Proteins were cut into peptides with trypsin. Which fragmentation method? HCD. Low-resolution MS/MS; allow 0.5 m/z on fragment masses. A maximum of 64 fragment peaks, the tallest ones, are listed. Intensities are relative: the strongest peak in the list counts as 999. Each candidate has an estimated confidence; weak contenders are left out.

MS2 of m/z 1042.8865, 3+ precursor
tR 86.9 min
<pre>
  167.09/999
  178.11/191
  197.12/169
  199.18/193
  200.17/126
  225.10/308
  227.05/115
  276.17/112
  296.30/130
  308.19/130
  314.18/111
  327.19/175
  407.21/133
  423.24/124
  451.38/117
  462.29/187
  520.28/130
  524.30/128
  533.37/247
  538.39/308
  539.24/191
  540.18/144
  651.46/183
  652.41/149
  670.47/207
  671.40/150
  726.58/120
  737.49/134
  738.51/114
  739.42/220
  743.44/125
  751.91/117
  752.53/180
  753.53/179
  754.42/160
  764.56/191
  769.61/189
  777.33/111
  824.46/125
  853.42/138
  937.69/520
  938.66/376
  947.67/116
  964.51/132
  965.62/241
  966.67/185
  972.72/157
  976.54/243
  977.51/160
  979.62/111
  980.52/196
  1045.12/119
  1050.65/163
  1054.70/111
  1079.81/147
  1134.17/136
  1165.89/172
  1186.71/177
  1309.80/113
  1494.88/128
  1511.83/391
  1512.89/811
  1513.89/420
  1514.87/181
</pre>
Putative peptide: LLSHSLLVTLAC[Carbamidomethyl]H[Carbamidomethyl]LPNDFTPAVHASLDK
Confidence: leaning, 70%
Measured neutral mass: 3125.638 Da
Assigned peaks: 199.18 -> a2, 296.30 -> b3-H2O, 314.18 -> b3, 451.38 -> b4, 462.29 -> y4, 520.28 -> b5-H2O or y10²⁺, 533.37 -> y5, 538.39 -> b5, 651.46 -> b6, 670.47 -> y6, 751.91 -> b13²⁺, 764.56 -> b7, 769.61 -> y7, 937.69 -> y9, 938.66 -> y9 isotope, 1045.12 -> b18²⁺, 1511.83 -> y14